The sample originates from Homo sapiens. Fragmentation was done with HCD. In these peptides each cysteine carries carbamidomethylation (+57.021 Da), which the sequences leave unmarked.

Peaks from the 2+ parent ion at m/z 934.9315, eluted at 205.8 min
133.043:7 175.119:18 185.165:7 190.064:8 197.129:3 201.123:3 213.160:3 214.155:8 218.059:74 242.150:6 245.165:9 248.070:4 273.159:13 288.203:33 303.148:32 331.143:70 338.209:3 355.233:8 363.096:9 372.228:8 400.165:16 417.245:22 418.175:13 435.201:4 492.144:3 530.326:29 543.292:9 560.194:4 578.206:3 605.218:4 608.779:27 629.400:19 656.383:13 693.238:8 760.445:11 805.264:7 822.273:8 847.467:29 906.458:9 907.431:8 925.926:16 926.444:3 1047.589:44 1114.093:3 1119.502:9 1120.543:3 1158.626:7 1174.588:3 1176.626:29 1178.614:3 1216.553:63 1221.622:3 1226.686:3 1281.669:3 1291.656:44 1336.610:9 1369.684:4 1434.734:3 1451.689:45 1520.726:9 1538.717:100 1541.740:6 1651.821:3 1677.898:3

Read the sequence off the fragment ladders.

The uncharged mass of the precursor at m/z 934.9315 (2+) is 1867.848 Da.

y ladder (C-terminus first), start = water + proton (19.018):
y1 175.119: +156.101 = R
y2 288.203: +113.084 = L/I
y3 417.245: +129.042 = E
y4 530.326: +113.081 = L/I
y5 629.400: +99.074 = V
y6 760.445: +131.045 = M
y7 847.467: +87.022 = S
y9 1047.589: +200.122 = maybe L/I + S, or T + V; order not shown
y10 1176.626: +129.037 = E
y11 1291.656: +115.030 = D
y12 1451.689: +160.033 = C(+57.02)
y13 1538.717: +87.028 = S
Gap between the last y ion and the whole peptide (MH+): 330.14 = an unresolved gap

The b series goes from the N-terminus, and its starting value is a proton (1.007):
b2 218.059: +217.052 = maybe C(+57.02) + G; order not shown
b3 331.143: +113.084 = L/I
b4 418.175: +87.032 = S
b5 578.206: +160.031 = C(+57.02)
b6 693.238: +115.032 = D
b7 822.273: +129.035 = E

Combined: <217.052>LSCDE<200.122>SMVLELR. These steps give only the mass of each gap. Any L could be I.

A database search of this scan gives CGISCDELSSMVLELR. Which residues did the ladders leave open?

217.052 = C(+57.02)G (calculated 217.052)
200.122 = LS (calculated 200.116)
The whole peptide comes to 1867.848 Da, against 1867.848 measured.

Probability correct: 99%
Ion assignments: 133.043 a1, 175.119 y1, 185.165 internal VL-CO, 190.064 a2, 201.123 internal IS, 213.160 internal VL, 218.059 b2, 248.070 internal SC, 288.203 y2, 303.148 a3, 331.143 b3, 363.096 internal SCD, 400.165 b4-H2O, 417.245 y3, 418.175 b4, 530.326 y4, 560.194 b5-H2O, 578.206 b5, 629.400 y5, 693.238 b6, 760.445 y6, 822.273 b7, 847.467 y7, 925.926 precursor-H2O++, 1047.589 y9, 1158.626 y10-H2O, 1176.626 y10, 1291.656 y11, 1451.689 y12, 1520.726 y13-H2O, 1538.717 y13, 1651.821 y14